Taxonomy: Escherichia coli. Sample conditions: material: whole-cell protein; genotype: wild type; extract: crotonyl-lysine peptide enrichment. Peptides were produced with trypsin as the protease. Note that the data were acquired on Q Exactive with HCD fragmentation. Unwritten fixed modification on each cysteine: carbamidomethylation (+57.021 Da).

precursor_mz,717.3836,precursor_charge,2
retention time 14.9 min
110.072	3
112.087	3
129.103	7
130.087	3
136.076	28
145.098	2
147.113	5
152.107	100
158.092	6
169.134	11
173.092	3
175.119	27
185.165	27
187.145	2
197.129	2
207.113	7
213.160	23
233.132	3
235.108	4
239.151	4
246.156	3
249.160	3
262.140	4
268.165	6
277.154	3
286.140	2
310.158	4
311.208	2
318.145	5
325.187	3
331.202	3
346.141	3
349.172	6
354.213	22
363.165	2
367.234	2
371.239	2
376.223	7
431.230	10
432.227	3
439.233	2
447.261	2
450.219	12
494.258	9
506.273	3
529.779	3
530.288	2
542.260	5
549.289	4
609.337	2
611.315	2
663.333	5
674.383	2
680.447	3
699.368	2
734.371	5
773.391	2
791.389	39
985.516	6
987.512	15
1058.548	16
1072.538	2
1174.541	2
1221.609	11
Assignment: VLYAK(+68.03)GANVTSDK, 0.99
PTMs: crotonylation on K5 | Chemical formula: C64H104N16O21 | Calculated mass: 1432.7562 Da | Mass error: -2.5 ppm | Explained intensity: 52% | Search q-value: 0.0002 | Protein: Periplasmic beta-glucosidase (bglX, P33363) | Residues: 456-468 | Taxon: Escherichia coli | Observed mass: 1432.753 Da | Order taken from the database: V1-L2
Annotation:
y1-H2O 129.103
y1-NH3 130.087
imm(Y) 136.076
y1 147.113
a2 185.165
int. YA-CO 207.113
b2 213.160
int. YA 235.108
int. LY-CO 249.160
y2 262.140
int. AK(+68.03) 268.165
int. LY 277.154
int. AK(+68.03)G 325.187
y3 349.172
b3 376.223
int. YAK(+68.03) 431.230
int. K(+68.03)GAN 439.233
b4 447.261
y4 450.219
y9++ 494.258
y10++ 529.779
y5 549.289
y11++ 611.315
y6 663.333
y7 734.371
y8 791.389
y9 987.512
y10 1058.548
y11 1221.609